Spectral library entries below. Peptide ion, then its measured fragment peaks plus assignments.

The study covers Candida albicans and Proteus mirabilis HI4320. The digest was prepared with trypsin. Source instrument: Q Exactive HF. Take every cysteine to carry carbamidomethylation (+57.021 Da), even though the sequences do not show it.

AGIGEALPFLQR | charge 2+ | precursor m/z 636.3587
120.081	540	immonium F
129.102	126	?
143.118	264	internal GI-CO
146.089	123	?
171.114	120	internal GI
175.119	303	y1+
187.070	256	internal GE
197.128	163	?
201.086	133	internal EA
218.723	150	?
218.746	143	?
245.129	184	internal PF
258.108	259	internal GEA
302.792	127	?
326.172	120	?
416.260	190	y3+
440.930	126	?
660.381	999	y5+
773.468	313	y6+
844.502	346	y7+
909.903	137	?
1030.580	250	?
1031.566	193	?
Confidence in the match: 99%

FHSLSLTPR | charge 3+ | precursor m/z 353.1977
120.081	999	immonium F
129.103	226	?
130.087	114	?
136.076	132	?
147.113	156	?
158.093	201	y1-NH3+
166.062	177	?
173.128	225	?
175.119	925	y1+
176.120	98	?
217.238	277	?
225.098	252	internal HS
231.734	104	?
234.021	110	?
255.145	223	y2-NH3+
257.139	193	a2+
268.107	178	?
272.172	997	y2+
285.134	921	b2+
302.797	131	?
329.195	256	?
372.167	291	b3+
373.221	433	y3+
389.982	118	?
398.775	102	?
1063.094	129	?
Confidence in the match: 99%

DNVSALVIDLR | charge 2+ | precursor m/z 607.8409
120.081	165	?
125.377	91	?
158.823	88	?
175.119	245	y1+
185.055	243	?
202.082	223	a2+
212.067	153	b2-H2O+
213.050	190	b2-NH3+
230.077	899	b2+
263.534	109	?
271.176	113	y2-NH3+
272.157	103	?
288.203	999	y2+
329.150	125	b3+
615.377	177	y5+
728.458	273	y6+
741.164	95	?
799.507	232	y7+
886.535	447	y8+
1227.299	105	?
Confidence in the match: 99%